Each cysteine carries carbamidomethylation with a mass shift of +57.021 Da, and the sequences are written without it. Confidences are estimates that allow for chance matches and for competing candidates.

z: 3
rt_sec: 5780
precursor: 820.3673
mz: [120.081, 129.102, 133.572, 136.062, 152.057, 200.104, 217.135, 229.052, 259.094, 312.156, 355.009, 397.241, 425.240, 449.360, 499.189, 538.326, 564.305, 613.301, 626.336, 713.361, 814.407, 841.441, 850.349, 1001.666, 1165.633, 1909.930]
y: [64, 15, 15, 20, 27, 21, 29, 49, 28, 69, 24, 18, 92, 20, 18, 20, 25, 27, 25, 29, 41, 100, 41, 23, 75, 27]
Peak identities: y6+ = 626.336, y7+ +S = 713.361, y8+ +T = 814.407, b2+ +AQ = 200.104
Best candidate: AQWPQS[Phospho]EDEGPLNLTSGPEPAR
Estimated confidence: low
Not ruled out: none
Precursor neutral mass: 2458.080 Da

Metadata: Organism(s): Homo sapiens. Recorded for this sample: strain: Nalm-6; material: leukaemia cells isolated from co-culture; health: acute lymphoblastic leukaemia; medium: RPMI 1640 with 10% FBS; extract: phosphopeptides (TiO2 enrichment). Cleavage enzyme: trypsin. The measurements were made on Q Exactive.